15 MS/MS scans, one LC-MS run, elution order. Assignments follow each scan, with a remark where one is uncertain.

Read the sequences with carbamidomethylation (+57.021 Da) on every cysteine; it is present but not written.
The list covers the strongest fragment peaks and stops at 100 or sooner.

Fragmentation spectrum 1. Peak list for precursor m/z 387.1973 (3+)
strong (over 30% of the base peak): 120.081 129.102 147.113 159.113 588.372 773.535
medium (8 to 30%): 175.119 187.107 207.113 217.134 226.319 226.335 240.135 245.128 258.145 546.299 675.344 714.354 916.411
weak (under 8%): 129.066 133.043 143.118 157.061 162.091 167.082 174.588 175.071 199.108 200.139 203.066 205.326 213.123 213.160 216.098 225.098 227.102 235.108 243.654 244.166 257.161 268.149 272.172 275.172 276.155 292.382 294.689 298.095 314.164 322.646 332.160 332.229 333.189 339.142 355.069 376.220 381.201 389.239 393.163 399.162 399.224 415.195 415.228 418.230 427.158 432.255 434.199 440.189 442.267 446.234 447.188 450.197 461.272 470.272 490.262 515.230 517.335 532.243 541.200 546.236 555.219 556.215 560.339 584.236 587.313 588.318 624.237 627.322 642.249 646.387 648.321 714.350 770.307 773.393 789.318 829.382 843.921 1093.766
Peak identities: 147.113: y1, 244.166: y2, 258.145: y5(2+), 829.382: b8, 415.195: b8(2+), 916.411: b9, 129.102: y1-H2O, 450.197: b9-NH3(2+), 381.201: p-H2O(3+)
Putative peptide: KM[+15.9949]SQPGSPSPK [75%]

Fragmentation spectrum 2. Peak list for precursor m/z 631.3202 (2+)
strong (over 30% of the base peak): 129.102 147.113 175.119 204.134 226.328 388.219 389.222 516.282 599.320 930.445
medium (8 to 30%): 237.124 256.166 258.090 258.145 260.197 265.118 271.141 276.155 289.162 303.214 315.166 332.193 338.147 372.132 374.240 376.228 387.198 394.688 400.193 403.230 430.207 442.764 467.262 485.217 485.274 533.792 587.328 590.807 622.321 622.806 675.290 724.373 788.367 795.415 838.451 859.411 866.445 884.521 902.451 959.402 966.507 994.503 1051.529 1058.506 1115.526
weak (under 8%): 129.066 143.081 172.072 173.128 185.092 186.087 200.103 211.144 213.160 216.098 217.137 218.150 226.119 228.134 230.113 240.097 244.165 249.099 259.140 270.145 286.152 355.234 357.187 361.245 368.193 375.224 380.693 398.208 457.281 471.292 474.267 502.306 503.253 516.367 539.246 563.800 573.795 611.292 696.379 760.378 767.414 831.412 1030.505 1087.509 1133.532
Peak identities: 147.113: y1, 204.134: y2, 332.193: y3, 403.230: y4, 474.267: y5, 357.187: b3, 675.290: b6, 338.147: b6(2+), 788.367: b7, 394.688: b7(2+), 859.411: b8, 430.207: b8(2+), 930.445: b9, 1058.506: b10, 1115.526: b11, 129.102: y1-H2O, 315.166: y3-NH3, 611.292: b6-CH4SO, 724.373: b7-CH4SO, 795.415: b8-CH4SO, 866.445: b9-CH4SO, 994.503: b10-CH4SO, 1051.529: b11-CH4SO, 760.378: a7, 831.412: a8, 902.451: a9, 1030.505: a10, 599.320: p-CH4SO(2+), 622.806: p-NH3(2+), 256.166: internal LAA, 271.141: internal AAQ
Putative peptide: RAEM[+15.9949]NGLAAQGK [99%]
PTMs: oxidation on M4
Bonds covered: 7 of 11
Protein: Fructose-bisphosphate aldolase C (Aldoc, P09117)
Taxon: Rattus norvegicus
Order taken from the database: R1-E3, M4-G6

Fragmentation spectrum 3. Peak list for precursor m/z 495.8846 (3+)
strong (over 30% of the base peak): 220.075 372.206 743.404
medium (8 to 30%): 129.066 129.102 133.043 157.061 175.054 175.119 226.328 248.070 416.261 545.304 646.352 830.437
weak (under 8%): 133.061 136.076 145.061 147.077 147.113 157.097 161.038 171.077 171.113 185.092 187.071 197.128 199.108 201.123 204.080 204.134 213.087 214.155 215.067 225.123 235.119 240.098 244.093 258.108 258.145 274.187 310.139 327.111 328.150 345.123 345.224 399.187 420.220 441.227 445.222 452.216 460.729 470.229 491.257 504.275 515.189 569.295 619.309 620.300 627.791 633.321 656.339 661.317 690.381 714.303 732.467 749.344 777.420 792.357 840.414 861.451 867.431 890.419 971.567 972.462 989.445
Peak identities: 175.119: y1, 504.275: y4, 633.321: y5, 867.431: y7, 627.791: y11(2+), 133.043: a1, 204.080: a2
Putative peptide: CASEGNPHELESR [90%]
PTMs: only the fixed ones
Bonds covered: 5 of 12
Order taken from the database: C1-A2, S3-N6, P7-H8, L10-S12
Likely also present: CSPTEAAVR, 2+, precursor 495.74. Ions: 248.070: b2, 274.187: y2, 345.123: b3, 345.224: y3, 416.261: y4, 545.304: y5, 646.352: y6, 743.404: y7, 830.437: y8

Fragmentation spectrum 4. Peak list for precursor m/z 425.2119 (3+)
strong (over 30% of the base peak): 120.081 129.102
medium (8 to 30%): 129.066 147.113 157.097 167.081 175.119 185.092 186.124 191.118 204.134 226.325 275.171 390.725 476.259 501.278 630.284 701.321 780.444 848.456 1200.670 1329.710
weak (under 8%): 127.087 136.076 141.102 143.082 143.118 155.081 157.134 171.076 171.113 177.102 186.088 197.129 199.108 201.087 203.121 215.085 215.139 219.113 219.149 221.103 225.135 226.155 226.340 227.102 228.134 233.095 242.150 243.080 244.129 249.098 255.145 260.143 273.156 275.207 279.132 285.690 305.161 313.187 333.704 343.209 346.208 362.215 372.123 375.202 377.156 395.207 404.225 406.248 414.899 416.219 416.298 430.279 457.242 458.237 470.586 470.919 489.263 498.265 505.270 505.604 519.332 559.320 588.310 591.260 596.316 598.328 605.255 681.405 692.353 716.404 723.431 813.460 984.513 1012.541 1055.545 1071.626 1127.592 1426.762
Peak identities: 175.119: y1, 404.225: y4, 501.278: y5, 588.310: y6, 716.404: y7, 813.460: y8, 498.265: y10-H2O(2+), 243.080: b2-H2O, 372.123: b3-H2O, 233.095: a2
Putative peptide: EMEAPKSPGTAR [90%]
PTMs: none
Bonds covered: 6 of 11
Protein: Synaptojanin-1 (Synj1, Q62910)
Taxon: Rattus norvegicus
Order taken from the database: E1-A4, G9-A11

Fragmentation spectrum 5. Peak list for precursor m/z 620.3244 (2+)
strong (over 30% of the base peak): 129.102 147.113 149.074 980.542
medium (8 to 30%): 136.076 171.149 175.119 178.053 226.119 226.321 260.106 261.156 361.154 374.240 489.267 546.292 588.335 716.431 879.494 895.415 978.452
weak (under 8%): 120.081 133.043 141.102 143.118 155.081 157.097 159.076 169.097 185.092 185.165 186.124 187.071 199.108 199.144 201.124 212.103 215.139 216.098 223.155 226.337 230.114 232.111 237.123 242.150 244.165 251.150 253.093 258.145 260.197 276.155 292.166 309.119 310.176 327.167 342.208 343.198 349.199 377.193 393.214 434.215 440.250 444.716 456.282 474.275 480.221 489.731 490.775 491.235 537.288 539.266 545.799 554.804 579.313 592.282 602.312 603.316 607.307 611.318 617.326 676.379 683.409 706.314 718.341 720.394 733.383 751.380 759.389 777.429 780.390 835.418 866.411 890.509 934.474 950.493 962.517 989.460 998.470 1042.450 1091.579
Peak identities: 147.113: y1, 261.156: y2, 374.240: y3, 489.267: y4, 588.335: y5, 716.431: y6, 879.494: y7, 440.250: y7(2+), 980.542: y8, 490.775: y8(2+), 554.804: y9(2+), 260.106: b2, 361.154: b3, 751.380: b6, 866.411: b7, 129.102: y1-H2O, 1091.579: y9-NH3, 545.799: y9-H2O(2+), 546.292: y9-NH3(2+), 232.111: a2, 611.318: p-H2O(2+), 343.198: internal KVD, 393.214: internal TYK, 456.282: internal KVDL, 136.076: immonium Y
Putative peptide: MQTYKVDLNK [99%]
PTMs: none
Bonds covered: 9 of 9
Order taken from the database: none

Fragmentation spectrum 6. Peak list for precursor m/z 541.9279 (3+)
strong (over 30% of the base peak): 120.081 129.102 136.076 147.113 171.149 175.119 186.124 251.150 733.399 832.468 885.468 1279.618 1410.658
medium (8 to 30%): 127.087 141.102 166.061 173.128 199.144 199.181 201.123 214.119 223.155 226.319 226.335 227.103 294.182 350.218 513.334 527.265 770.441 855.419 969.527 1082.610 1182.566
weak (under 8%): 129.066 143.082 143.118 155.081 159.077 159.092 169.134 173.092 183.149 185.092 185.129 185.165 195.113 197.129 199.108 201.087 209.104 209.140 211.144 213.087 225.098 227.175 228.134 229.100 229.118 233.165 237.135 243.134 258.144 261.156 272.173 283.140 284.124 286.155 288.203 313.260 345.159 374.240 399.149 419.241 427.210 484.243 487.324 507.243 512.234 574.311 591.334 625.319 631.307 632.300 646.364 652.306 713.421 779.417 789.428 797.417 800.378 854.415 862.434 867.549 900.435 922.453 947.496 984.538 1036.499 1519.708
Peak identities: 175.119: y1, 591.334: y4, 527.265: y8(2+), 1182.566: y9, 1279.618: y10, 427.210: y10(3+), 1410.658: y11, 214.119: b2, 345.159: b3, 574.311: y4-NH3, 922.453: y7-NH3, 1036.499: y8-NH3, 631.307: y10-H2O(2+), 186.124: a2, 120.081: immonium F, 136.076: immonium Y
Putative peptide: NVMPENSNFPYRR [99%]
PTMs: none
Bonds covered: 6 of 12
Protein: Adenylate kinase 5 (Ak5, A0A8I6GL77)
Taxon: Rattus norvegicus
Order taken from the database: N1-V2, N6-F9, P10-R12

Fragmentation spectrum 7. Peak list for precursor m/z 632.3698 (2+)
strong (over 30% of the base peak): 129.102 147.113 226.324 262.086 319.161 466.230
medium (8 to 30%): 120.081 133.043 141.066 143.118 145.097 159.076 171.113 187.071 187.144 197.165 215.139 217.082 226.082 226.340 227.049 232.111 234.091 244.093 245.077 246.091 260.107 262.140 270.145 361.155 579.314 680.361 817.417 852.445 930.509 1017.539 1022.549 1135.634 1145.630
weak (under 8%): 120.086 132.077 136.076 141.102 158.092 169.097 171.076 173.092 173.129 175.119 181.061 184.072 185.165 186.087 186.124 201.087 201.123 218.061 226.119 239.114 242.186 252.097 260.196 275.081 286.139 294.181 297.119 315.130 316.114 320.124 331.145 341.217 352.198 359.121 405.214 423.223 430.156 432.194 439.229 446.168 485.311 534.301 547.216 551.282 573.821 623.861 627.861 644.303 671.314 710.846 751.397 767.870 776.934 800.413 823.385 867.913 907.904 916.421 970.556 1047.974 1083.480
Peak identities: 147.113: y1, 294.181: y2, 423.223: y3, 551.282: y4, 751.397: y6, 852.445: y7, 1022.549: y9, 1135.634: y10, 242.186: b2, 970.556: b9, 129.102: y1-H2O, 405.214: y3-H2O, 623.861: p-NH3(2+), 120.081: immonium F
Putative peptide: KLGITSLQEFK [90%]
PTMs: none
Bonds covered: 8 of 10
Protein: Tumor protein D52 (Tpd52, A0ABK0LBP7)
Taxon: Rattus norvegicus
Order taken from the database: G3-I4, S6-L7
Likely also present: TCVADENAENCDKSIHTLFGDK, 4+, precursor 631.78. Ions: 262.086: b2, 262.140: y2, 319.161: y3, 361.155: b3, 432.194: b4, 466.230: y4, 547.216: b5, 579.314: y5, 680.361: y6, 817.417: y7, 930.509: y8, 1017.539: y9, 1145.630: y10

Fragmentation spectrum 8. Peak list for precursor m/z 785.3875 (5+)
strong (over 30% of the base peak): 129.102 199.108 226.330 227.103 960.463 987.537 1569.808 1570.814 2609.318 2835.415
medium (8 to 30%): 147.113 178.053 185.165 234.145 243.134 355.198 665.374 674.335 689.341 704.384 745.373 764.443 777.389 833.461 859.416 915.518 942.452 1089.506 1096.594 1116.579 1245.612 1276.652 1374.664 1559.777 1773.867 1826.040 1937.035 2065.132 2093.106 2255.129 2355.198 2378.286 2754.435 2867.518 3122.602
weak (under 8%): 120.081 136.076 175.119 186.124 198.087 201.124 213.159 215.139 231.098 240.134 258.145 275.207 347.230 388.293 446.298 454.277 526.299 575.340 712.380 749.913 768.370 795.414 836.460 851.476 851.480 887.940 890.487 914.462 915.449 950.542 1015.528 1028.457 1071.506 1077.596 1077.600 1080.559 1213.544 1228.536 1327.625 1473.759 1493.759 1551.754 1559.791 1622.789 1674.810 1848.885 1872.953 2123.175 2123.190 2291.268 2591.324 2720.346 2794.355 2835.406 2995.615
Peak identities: 147.113: y1, 234.145: y2, 347.230: y3, 446.298: y4, 575.340: y5, 704.384: y6, 890.487: y8, 987.537: y9, 1116.579: y10, 1245.612: y11, 1374.664: y12, 1559.777: y14, 674.335: b6, 745.373: b7, 859.416: b8, 960.463: b9, 1089.506: b10, 1674.810: b31(2+), 129.102: y1-H2O, 215.139: y4-NH3(2+), 2591.324: y24-NH3, 2720.346: y25-NH3, 1773.867: y33-H2O(2+), 942.452: b9-H2O, 1551.754: b29-H2O(2+), 355.198: internal PEK
Putative peptide: KTEVSEANTEPEPEKPEGVVVNGKEEEPSVEEVLSK [90%]
PTMs: none
Bonds covered: 17 of 35
Protein: Adducin 2 (Add2, F8WFS9)
Taxon: Rattus norvegicus
Order taken from the database: K1-E6, P11-N22, G23-K24, S29-V30

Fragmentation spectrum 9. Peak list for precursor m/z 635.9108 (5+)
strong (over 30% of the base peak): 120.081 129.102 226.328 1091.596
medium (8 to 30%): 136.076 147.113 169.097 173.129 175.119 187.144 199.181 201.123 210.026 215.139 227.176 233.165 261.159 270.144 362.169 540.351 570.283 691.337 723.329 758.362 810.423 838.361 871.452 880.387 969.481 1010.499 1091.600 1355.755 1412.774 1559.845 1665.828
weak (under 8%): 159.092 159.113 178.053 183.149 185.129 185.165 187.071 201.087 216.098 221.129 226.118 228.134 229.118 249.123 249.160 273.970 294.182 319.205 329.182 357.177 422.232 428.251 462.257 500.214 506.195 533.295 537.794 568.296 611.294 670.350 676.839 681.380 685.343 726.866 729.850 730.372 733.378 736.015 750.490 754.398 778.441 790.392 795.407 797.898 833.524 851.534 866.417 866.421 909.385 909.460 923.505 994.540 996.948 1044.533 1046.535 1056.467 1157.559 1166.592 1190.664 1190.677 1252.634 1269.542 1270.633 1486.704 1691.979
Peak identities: 147.113: y1, 462.257: y4, 533.295: y5, 670.350: y6, 969.481: y9, 1486.704: y14, 736.015: y20(3+), 261.159: b2, 758.362: b6, 871.452: b7, 1010.499: b27(3+), 129.102: y1-H2O, 233.165: a2, 730.372: a6, 270.144: internal TPA, 506.195: internal ACHH, 120.081: immonium F
Putative peptide: FLSHCLLVTLACHHPGDFTPAMHASLDK [90%]
PTMs: only the fixed ones
Bonds covered: 10 of 27
Order taken from the database: F1-L2, S3-L6, T9-H14, P15-T19, P20-M22, S25-D27

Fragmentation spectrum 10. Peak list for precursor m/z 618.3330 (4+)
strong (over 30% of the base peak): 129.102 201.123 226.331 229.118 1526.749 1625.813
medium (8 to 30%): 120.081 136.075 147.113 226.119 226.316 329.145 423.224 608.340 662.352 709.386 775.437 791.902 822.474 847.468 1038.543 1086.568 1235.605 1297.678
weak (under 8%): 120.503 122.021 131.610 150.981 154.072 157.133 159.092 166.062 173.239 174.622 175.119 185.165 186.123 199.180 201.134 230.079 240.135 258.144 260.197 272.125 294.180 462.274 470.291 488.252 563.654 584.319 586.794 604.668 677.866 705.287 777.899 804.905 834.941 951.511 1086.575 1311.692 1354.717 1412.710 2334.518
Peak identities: 147.113: y1, 260.197: y2, 462.274: y4, 662.352: y6, 775.437: y7, 584.319: b5, 1086.568: b10, 1311.692: b12, 791.902: b15(2+), 129.102: y1-H2O, 136.075: immonium Y
Putative peptide: IRGQEKGPGYPQAEALLAEAMLK [90%]
PTMs: none
Bonds covered: 9 of 22
Protein: Endophilin-A1 (Sh3gl2, O35179)
Taxon: Rattus norvegicus
Order taken from the database: I1-E5, K6-Y10, P11-Q12, A13-A15, A18-E19, A20-M21
Likely also present: DLVNDMKSELTGKFEK, 3+, precursor 618.65. Ions: 229.118: b2, 423.224: y3, 608.340: y5, 709.386: y6, 822.474: y7, 951.511: y8, 1038.543: y9, 1297.678: y11, 1412.710: y12, 1526.749: y13, 1625.813: y14

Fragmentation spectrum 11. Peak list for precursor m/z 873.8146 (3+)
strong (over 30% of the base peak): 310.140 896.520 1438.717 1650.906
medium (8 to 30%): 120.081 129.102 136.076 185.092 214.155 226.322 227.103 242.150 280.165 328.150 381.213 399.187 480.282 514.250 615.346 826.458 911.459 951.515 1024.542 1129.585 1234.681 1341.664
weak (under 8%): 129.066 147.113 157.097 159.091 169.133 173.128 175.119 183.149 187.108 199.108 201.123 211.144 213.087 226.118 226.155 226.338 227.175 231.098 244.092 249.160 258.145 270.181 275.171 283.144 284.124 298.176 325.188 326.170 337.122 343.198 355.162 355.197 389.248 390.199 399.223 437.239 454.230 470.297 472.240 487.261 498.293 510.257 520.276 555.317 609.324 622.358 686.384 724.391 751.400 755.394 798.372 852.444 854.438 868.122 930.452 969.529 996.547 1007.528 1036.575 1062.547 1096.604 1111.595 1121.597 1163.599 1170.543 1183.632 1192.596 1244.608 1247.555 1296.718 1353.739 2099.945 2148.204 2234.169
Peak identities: 147.113: y1, 275.171: y2, 390.199: y3, 615.346: y5, 686.384: y6, 896.520: y8, 1096.604: y10, 1183.632: y11, 1296.718: y12, 1353.739: y13, 1650.906: y16, 2148.204: y21, 242.150: b2, 343.198: b3, 472.240: b4, 969.529: b9, 129.102: y1-H2O, 258.145: y2-NH3, 325.188: b3-H2O, 326.170: b3-NH3, 454.230: b4-H2O, 751.400: b7-H2O, 852.444: b8-H2O, 951.515: b9-H2O, 214.155: a2, 280.165: internal PSI-H2O, 298.176: internal PSI, 310.140: internal TEP-H2O, 328.150: internal TEP, 355.197: internal PSIG, 399.223: internal PSIT, 498.293: internal PSITV, 555.317: internal PSIGLS, 622.358: internal PLAPKD
Putative peptide: QITEPSITVPSIGLSAEPLAPKDQK [99%]
PTMs: none
Bonds covered: 14 of 24
Protein: Microtubule-associated protein 2 (Map2, P15146)
Taxon: Rattus norvegicus
Order taken from the database: Q1-I2, P5-V9, P10-I12, A16-E17, P18-L19, P21-K22

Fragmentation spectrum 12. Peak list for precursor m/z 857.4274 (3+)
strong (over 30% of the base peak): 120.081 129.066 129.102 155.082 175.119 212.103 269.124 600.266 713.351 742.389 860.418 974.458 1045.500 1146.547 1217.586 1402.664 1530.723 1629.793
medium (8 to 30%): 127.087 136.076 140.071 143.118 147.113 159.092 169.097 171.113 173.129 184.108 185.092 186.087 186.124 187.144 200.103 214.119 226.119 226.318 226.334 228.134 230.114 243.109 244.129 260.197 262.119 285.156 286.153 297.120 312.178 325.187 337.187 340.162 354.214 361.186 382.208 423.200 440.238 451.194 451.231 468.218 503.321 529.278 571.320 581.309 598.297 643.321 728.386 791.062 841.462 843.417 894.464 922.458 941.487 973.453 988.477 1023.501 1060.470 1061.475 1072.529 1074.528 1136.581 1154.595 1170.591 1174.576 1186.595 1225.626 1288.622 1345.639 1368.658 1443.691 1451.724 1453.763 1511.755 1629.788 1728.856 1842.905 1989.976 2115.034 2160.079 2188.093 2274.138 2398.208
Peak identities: 175.119: y1, 312.178: y2, 440.238: y3, 600.266: y4, 713.351: y5, 860.418: y6, 988.477: y7, 1045.500: y8, 1146.547: y9, 1217.586: y10, 1288.622: y11, 1345.639: y12, 1402.664: y13, 1530.723: y14, 1629.793: y15, 1728.856: y16, 1842.905: y17, 1989.976: y18, 2160.079: y20, 2274.138: y21, 791.062: y22(3+), 129.066: b2, 200.103: b3, 468.218: b6, 581.309: b7, 941.487: b10, 1225.626: b13, 451.194: b6-NH3, 143.118: internal GL-CO, 169.097: internal AP, 171.113: internal GL, 184.108: internal PN-CO, 186.087: internal QG, 186.124: internal NV-CO, 212.103: internal PN, 214.119: internal NV, 226.119: internal GAP, 228.134: internal VQ, 230.114: internal ATG, 243.109: internal QGG, 244.129: internal AAT, 262.119: internal FN, 269.124: internal PNG, 285.156: internal NGL, 340.162: internal GAPN, 361.186: internal FNV, 382.208: internal PNGL, 529.278: internal PNGLF, 643.321: internal PNGLFN, 120.081: immonium F
Putative peptide: AGAPNGLFNVVQGGAATGQFLCQHR [99%]
PTMs: only the fixed ones
Bonds covered: 23 of 24
Protein: 4-trimethylaminobutyraldehyde dehydrogenase (Aldh9a1, Q9JLJ3)
Taxon: Rattus norvegicus
Order taken from the database: A1-G2

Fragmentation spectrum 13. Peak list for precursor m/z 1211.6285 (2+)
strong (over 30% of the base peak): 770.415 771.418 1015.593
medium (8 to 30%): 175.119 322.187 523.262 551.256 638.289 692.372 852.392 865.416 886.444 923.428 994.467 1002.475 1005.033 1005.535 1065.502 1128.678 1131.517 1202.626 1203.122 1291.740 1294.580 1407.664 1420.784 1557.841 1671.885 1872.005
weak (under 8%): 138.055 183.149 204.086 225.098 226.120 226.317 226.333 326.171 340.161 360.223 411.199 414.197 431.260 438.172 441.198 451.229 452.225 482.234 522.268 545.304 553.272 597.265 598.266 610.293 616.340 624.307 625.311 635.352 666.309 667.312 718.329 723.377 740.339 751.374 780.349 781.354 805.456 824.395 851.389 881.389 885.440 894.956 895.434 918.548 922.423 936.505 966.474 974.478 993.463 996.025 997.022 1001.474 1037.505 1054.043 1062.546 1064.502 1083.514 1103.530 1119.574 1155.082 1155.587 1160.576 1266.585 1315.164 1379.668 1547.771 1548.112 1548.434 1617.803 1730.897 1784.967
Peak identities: 175.119: y1, 322.187: y2, 451.229: y3, 522.268: y4, 635.352: y5, 692.372: y6, 805.456: y7, 918.548: y8, 1015.593: y9, 1128.678: y10, 1291.740: y11, 1420.784: y12, 1557.841: y13, 1671.885: y14, 1784.967: y15, 1872.005: y16, 936.505: y16(2+), 1005.033: y17(2+), 1062.546: y18(2+), 1119.574: y19(2+), 1155.082: y20(2+), 414.197: b4, 551.256: b5, 638.289: b6, 751.374: b7, 865.416: b8, 1002.475: b9, 1131.517: b10, 1294.580: b11, 1407.664: b12, 1617.803: b14, 1730.897: b15, 770.415: y13-H2O(2+), 996.025: y17-H2O(2+), 1054.043: y18-NH3(2+), 523.262: a5, 610.293: a6, 723.377: a7, 974.478: a9, 1103.530: a10, 1266.585: a11, 1379.668: a12, 1202.626: p-H2O(2+), 1203.122: p-NH3(2+), 225.098: internal HS, 438.172: internal ANDH, 452.225: internal HSLN, 1005.535: y17(2+) M+1, 1155.587: y20(2+) M+1
Putative peptide: IANDHSLNHEYLPILGLAEFR [99%]
PTMs: none
Bonds covered: 20 of 20
Protein: Aspartate aminotransferase, cytoplasmic (Got1, P13221)
Taxon: Rattus norvegicus
Order taken from the database: none

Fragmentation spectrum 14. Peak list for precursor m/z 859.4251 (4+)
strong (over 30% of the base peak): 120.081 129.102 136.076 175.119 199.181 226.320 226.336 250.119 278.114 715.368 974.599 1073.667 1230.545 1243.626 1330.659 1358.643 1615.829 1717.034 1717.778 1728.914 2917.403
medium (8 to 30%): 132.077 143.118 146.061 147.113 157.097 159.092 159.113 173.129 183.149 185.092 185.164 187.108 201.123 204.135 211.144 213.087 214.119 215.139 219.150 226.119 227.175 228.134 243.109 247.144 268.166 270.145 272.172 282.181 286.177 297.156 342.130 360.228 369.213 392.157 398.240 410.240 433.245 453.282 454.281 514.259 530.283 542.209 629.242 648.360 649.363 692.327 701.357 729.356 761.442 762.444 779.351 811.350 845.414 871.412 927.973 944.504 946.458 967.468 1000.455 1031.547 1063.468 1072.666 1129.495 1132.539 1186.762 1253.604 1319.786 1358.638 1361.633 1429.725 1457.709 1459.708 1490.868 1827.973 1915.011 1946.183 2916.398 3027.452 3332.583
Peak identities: 175.119: y1, 272.172: y2, 701.357: y6, 1031.547: y9, 1243.626: y11, 1330.659: y12, 1429.725: y13, 715.368: y13(2+), 1615.829: y15, 1728.914: y16, 1827.973: y17, 1915.011: y18, 692.327: b6, 779.351: b7, 214.119: y4-NH3(2+), 268.166: internal SVV-H2O, 270.145: internal ATP, 286.177: internal SVV, 342.130: internal PED, 542.209: internal PEDAE, 629.242: internal PEDAES, 120.081: immonium F
Putative peptide: FTDQSLSPEDAESLSVLSVVSPDTTKQEATPR [90%]
PTMs: none
Bonds covered: 13 of 31
Order taken from the database: F1-L6, P8-L14, S18-V19, P22-D23, T24-K26, Q27-T30
Likely also present: NYNQPSEVTDRYDLGQVVKTEEFCEIFR, 4+, precursor 859.91. Ions: 278.114: b2, 392.157: b3, 871.412: y6, 1000.455: y7, 1129.495: y8, 1230.545: y9, 1358.638: y10, 1457.709: y11, 2917.403: y24

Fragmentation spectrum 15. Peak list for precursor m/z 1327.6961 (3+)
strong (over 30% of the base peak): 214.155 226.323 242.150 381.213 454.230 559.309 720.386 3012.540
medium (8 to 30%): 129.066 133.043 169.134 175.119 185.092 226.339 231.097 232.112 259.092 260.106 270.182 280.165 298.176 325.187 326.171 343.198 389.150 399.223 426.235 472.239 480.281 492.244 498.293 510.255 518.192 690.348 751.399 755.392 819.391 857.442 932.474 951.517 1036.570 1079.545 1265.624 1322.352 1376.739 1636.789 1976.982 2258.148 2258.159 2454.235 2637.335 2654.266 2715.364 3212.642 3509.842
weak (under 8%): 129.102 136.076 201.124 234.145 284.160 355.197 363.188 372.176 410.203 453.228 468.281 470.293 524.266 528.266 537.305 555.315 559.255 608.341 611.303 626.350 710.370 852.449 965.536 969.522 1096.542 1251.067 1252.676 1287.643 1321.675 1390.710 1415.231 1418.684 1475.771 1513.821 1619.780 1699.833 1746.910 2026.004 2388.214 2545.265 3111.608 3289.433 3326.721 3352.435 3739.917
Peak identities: 234.145: y2, 363.188: y3, 559.309: y5, 690.348: y6, 819.391: y7, 410.203: y7(2+), 932.474: y8, 1079.545: y9, 1265.624: y10, 1636.789: y13, 1976.982: y16, 2258.148: y19, 2545.265: y22, 2715.364: y24, 3012.540: y27, 3111.608: y28, 3212.642: y29, 3509.842: y32, 3739.917: y34, 242.150: b2, 343.198: b3, 472.239: b4, 969.522: b9, 129.102: y1-H2O, 1619.780: y13-NH3, 1746.910: y32-NH3(2+), 325.187: b3-H2O, 326.171: b3-NH3, 454.230: b4-H2O, 751.399: b7-H2O, 852.449: b8-H2O, 951.517: b9-H2O, 214.155: a2, 1321.675: p-H2O(3+), 185.092: internal PS, 201.124: internal SI, 231.097: internal TE, 280.165: internal PSI-H2O, 284.160: internal VPS, 298.176: internal PSI, 355.197: internal PSIG, 399.223: internal PSIT, 468.281: internal PSIGL, 498.293: internal PSITV, 555.315: internal PSIGLS
Putative peptide: QITEPSITVPSIGLSAEPLAPKDQKDWFIEMPVESK [98%]
PTMs: none
Bonds covered: 19 of 35
Protein: Microtubule-associated protein 2 (Map2, P15146)
Taxon: Rattus norvegicus
Order taken from the database: Q1-I2, P5-I7, P10-I12, G13-L14, S15-E17, P18-A20, P21-D23, Q24-D26, P32-V33, S35-K36
Likely also present: CVEELPEWNFDGSSTFQSEGSNSDM[+15.9949]YLHPVAMFR, 3+, precursor 1328.23. Ions: 175.119: y1, 260.106: b2, 389.150: b3, 453.228: y3, 518.192: b4, 524.266: y4, 720.386: y6, 857.442: y7, 3352.435: y29

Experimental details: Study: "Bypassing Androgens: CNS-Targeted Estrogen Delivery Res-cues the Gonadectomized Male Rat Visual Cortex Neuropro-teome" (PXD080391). The sample material stems from Rattus norvegicus. Experimental condition: strain: Brown Norway; material: visual cortex; treatment: orchiectomy. Cleaved with trypsin. Mass spectrometer: Orbitrap Exploris 480.